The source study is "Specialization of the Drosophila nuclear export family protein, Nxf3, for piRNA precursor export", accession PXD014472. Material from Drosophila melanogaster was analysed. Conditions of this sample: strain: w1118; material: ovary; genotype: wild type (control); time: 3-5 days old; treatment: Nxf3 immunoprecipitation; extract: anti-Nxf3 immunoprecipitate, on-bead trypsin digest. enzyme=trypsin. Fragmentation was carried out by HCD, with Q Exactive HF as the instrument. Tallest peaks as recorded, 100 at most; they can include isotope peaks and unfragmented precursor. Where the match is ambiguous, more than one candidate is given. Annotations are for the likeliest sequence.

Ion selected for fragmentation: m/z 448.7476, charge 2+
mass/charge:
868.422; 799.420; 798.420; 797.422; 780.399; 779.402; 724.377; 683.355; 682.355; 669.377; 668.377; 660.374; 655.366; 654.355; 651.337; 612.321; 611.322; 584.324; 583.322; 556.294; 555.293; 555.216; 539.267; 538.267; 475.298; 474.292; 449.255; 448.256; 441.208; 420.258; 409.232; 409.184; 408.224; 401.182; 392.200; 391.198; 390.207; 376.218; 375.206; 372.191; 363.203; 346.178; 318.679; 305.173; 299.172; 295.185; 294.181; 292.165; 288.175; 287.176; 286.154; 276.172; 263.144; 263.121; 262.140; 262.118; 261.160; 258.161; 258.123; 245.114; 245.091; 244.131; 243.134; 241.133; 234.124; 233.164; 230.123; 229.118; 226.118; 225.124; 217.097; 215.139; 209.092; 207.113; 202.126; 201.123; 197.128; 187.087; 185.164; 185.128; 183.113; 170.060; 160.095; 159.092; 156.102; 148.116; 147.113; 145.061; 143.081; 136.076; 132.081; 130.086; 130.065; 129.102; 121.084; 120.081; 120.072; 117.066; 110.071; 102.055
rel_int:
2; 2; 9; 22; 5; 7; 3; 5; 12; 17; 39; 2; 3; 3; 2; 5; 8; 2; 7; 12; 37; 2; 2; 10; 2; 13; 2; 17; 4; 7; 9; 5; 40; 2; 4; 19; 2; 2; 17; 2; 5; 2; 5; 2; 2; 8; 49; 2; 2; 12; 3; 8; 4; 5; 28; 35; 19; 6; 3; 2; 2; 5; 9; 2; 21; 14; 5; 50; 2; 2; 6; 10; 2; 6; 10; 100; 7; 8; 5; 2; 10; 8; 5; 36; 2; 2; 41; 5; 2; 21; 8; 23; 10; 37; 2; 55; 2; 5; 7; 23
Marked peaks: 102.055 (immonium E); 120.081 (immonium F); 121.084 (immonium F M+1); 129.102 (y1-H2O); 130.086 (y1-NH3); 147.113 (y1); 148.116 (y1 M+1); 201.123 (a2); 202.126 (a2 M+1); 215.139 (internal-EI-CO); 225.124 (internal-EI-H2O); 229.118 (b2); 230.123 (b2 M+1); 233.164 (internal-IF-CO); 234.124 (internal-FN-CO); 243.134 (internal-EI); 261.160 (internal-IF); 262.118 (internal-FN); 263.121 (internal-FN M+1); 276.172 (y2-H2O); 294.181 (y2); 295.185 (y2 M+1); 375.206 (internal-IFN); 390.207 (y6-H2O++); 391.198 (y3-NH3); 392.200 (y3-NH3 M+1); 408.224 (y3); 538.267 (y4-NH3); 539.267 (y4-NH3 M+1); 555.293 (y4); 556.294 (y4 M+1); 668.377 (y5); 669.377 (y5 M+1); 779.402 (y6-H2O); 780.399 (y6-H2O M+1); 797.422 (y6); 798.420 (y6 M+1); 799.420 (y6 M+2)
Best match: VEIFNFK, probability 0.99
Mods: none
Precursor mass error: +0.3 ppm
Backbone bonds with an ion: 6 of 6
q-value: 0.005
Source protein: LD14924p (Nxf3, Q8IQK4)
Residues: 108-114
Organism: Drosophila melanogaster
Order taken from the database: none